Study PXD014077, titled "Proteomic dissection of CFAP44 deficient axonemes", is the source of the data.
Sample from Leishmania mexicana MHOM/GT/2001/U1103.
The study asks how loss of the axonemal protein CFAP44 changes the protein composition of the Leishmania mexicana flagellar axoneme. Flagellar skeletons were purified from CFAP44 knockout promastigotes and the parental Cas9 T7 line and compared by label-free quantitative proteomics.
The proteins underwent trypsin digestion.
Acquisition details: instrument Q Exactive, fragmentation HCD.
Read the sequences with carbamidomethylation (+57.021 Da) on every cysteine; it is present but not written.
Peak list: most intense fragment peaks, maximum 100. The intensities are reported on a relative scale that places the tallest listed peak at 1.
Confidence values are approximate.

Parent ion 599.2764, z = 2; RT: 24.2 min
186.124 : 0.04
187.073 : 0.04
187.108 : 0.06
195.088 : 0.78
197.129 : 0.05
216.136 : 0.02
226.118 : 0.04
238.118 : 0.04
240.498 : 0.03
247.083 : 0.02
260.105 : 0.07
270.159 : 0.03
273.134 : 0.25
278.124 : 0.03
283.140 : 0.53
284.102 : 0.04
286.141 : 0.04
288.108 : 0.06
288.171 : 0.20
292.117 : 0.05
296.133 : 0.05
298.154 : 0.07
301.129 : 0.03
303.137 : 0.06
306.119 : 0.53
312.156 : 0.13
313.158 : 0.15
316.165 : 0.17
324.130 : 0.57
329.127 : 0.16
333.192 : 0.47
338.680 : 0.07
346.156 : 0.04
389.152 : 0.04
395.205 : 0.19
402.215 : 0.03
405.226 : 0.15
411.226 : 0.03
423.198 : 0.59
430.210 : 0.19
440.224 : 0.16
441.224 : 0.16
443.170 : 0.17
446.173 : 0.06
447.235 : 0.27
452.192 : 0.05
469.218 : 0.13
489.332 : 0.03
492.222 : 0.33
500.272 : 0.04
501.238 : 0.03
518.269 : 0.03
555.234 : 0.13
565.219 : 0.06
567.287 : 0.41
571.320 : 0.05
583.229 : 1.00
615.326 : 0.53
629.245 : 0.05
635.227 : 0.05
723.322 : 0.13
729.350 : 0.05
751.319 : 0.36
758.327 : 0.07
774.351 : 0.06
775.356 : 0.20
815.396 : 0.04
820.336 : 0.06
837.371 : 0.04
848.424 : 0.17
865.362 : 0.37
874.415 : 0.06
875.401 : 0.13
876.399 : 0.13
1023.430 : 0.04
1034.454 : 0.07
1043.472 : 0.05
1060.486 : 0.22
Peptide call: HGEVCPANWK, probability 99%
Chemical formula: C52H76N16O15S
Calculated mass: 1196.5397 Da
Mass error: -1.2 ppm
Intensity explained: 70%
Bonds covered: 8 of 9
Peak annotations: internal GE = 187.073, b2 = 195.088, internal VC = 260.105, internal NW-CO = 273.134, internal PAN = 283.140, internal GEV = 286.141, b5++ = 292.117, a3 = 296.133, internal NW = 301.129, b3-H2O = 306.119, y2-NH3 = 316.165, b3 = 324.130, internal CPA = 329.127, y2 = 333.192, internal EVC = 389.152, a4 = 395.205, b4 = 423.198, y3-NH3 = 430.210, internal CPAN = 443.170, internal GEVC = 446.173, y3 = 447.235, internal PANW = 469.218, y4 = 518.269, a5 = 555.234, b5-H2O = 565.219, b5 = 583.229, y5 = 615.326, a7 = 723.322, b7 = 751.319, y6-NH3 = 758.327, y6 = 775.356, a8 = 837.371, b8 = 865.362, y9 = 1060.486